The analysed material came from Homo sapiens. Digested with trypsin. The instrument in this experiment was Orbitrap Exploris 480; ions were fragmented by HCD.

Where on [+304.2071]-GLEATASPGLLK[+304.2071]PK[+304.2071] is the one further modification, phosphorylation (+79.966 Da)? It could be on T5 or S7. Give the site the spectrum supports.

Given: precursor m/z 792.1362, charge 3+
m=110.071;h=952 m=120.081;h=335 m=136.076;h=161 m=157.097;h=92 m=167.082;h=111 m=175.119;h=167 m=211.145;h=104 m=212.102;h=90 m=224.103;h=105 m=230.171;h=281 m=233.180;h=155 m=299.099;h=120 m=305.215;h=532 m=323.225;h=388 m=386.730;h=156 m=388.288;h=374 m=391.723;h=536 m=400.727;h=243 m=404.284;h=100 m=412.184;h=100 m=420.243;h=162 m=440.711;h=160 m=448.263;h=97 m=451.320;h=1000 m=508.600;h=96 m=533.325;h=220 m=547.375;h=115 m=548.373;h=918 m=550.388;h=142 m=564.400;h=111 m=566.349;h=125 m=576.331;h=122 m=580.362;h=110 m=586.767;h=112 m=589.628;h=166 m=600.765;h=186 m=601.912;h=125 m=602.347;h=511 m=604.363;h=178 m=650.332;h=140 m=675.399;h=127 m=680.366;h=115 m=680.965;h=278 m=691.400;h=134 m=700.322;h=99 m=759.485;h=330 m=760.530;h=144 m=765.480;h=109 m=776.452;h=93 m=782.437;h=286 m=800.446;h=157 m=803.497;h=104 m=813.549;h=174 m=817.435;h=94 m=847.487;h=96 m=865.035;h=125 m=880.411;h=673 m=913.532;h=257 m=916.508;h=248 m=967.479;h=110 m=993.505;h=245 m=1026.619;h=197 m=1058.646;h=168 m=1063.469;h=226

S7 accounts for b5 at 776.452 and b6 at 847.487, which T5 cannot do. Site = S7; peptide = [+304.2071]-GLEATAS[+79.9663]PGLLK[+304.2071]PK[+304.2071].

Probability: 99%
Fragment annotation:
ion	m/z
intact tag	305.215
y1	451.320
y2	548.373
b3	604.363
b4	675.399
y7^2+	680.965
parent-H3PO4^3+	759.485
b5	776.452
int. PGLLK[+304.2071]	813.549
b6	847.487
b12-H3PO4^2+	865.035
b7-H3PO4	916.508